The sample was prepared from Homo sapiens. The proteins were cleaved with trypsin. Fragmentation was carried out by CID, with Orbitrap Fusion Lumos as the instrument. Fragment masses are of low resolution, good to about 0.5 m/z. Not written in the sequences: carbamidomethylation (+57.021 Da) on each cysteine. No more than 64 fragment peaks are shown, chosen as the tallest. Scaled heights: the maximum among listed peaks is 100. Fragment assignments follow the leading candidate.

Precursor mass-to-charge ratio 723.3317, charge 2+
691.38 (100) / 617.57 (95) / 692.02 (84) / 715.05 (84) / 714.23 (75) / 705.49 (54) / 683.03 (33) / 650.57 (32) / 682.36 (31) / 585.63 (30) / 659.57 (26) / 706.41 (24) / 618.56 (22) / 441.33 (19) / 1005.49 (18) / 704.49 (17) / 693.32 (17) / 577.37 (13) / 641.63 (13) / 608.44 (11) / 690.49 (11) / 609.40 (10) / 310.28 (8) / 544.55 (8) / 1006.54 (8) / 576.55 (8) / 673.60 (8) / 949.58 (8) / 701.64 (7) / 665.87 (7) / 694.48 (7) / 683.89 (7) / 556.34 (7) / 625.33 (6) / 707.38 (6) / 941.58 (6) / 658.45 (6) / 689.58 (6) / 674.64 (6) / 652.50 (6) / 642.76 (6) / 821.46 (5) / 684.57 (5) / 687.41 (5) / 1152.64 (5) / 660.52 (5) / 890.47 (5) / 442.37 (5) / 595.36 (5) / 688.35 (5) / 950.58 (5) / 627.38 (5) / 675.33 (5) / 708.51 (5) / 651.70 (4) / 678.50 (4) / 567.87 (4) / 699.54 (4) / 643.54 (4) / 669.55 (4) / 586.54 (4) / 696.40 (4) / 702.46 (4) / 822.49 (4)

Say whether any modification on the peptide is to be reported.
Yes. Reportable: oxidation on M4.

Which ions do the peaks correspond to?
- y3 +FFK, 441.33
- y4 +D, 556.34
- y5 +H, 693.32
- y6 +Q, 821.46
- y7 +K, 949.58
- y9^2 +HM(+15.99), 617.57
- b5, 625.33
- b7 +QH, 890.47
- b8 +D, 1005.49
- b9 +F, 1152.64
- b10^2 +F, 650.57
- y5-H2O, 675.33
- b5-NH3 or y9-H2O^2, 608.44
- parent-H2O^2, 714.23
- y3 isotope, 442.37
- y5 isotope, 694.48
- y7 isotope, 950.58
- b8 isotope, 1006.54

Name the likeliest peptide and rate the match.
PDHM(+15.99)KQHDFFK (99%)

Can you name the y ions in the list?
y3, y4, y5, y6, y7 and y9.

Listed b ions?
b5, b7, b8, b9 and b10.